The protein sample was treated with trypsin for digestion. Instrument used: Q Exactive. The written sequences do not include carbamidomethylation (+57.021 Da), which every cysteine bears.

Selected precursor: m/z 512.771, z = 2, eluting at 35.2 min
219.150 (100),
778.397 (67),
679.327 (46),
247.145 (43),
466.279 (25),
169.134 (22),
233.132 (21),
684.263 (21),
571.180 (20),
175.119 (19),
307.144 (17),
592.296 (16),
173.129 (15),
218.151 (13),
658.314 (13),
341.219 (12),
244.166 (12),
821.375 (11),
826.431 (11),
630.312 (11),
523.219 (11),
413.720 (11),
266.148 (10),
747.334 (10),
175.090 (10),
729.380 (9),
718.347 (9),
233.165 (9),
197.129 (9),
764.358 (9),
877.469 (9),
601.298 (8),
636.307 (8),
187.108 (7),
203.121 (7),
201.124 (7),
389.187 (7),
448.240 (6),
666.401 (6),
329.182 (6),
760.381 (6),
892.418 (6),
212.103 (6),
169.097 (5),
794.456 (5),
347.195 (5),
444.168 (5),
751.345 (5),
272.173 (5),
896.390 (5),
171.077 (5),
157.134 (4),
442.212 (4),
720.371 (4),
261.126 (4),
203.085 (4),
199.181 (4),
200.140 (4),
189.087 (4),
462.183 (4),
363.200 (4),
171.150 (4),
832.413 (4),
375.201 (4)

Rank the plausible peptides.
FVVSGSTEAK
Probability: 0.99

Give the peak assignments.
219.150 is a2+, 778.397 is y8+, 679.327 is y7+, 247.145 is b2+, 592.296 is y6+, 218.151 is y2+, 877.469 is y9+, 187.108 is int(VS), 201.124 is y2-NH3+, 448.240 is y4+, 329.182 is y3-H2O+, 760.381 is y8-H2O+, 169.097 is int(VS-H2O), 347.195 is y3+, 171.077 is int(ST-H2O), 200.140 is y2-H2O+, 189.087 is int(ST)

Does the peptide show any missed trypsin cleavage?
None present.

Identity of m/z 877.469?
mz=877.469; ion=y9+; description=the last 9 residues (VVSGSTEAK), charge 1+

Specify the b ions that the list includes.
b2.

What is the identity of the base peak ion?
It is a2+ at m/z 219.150: the first 2 residues (FV), charge 1+, minus CO.